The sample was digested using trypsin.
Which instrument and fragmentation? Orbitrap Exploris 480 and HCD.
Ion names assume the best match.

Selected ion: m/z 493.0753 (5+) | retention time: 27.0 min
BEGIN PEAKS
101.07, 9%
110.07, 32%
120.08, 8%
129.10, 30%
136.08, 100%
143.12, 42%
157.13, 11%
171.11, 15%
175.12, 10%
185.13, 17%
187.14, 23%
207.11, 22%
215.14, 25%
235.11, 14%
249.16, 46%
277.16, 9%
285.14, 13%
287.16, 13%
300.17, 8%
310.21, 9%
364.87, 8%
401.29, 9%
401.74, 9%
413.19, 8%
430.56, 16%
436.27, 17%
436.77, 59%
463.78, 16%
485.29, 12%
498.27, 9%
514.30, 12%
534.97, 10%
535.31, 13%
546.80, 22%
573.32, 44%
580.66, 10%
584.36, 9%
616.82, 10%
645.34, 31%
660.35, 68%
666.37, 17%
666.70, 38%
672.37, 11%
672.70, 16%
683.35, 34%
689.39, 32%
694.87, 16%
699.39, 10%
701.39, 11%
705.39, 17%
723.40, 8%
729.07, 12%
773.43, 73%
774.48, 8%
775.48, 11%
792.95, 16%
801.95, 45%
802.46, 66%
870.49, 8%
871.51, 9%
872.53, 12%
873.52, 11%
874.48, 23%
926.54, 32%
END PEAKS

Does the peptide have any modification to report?
Nope.

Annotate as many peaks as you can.
101.07: immonium Q
110.07: immonium H
120.08: immonium F
136.08: immonium Y
175.12: y_1
249.16: a_2
277.16: b_2
401.29: y_3
413.19: int QFH
463.78: y_8++
514.30: y_9++
534.97: y_14+++
535.31: y_14+++ M+1
580.66: y_15+++
672.37: y_17+++
672.70: y_17+++ M+1
701.39: y_6
705.39: y_18+++
729.07: y_19+++
792.95: y_14-H2O++
801.95: y_14++
802.46: y_14++ M+1
926.54: y_8

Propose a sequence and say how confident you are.
* LYAVQFHPEVIHTPKGQDILR | firm, 99%

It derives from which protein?
GMP synthase [glutamine-hydrolyzing] (guaA, A0A1M6IVY8, Desulfofundulus thermosubterraneus), residues 167 to 187.

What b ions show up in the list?
b2.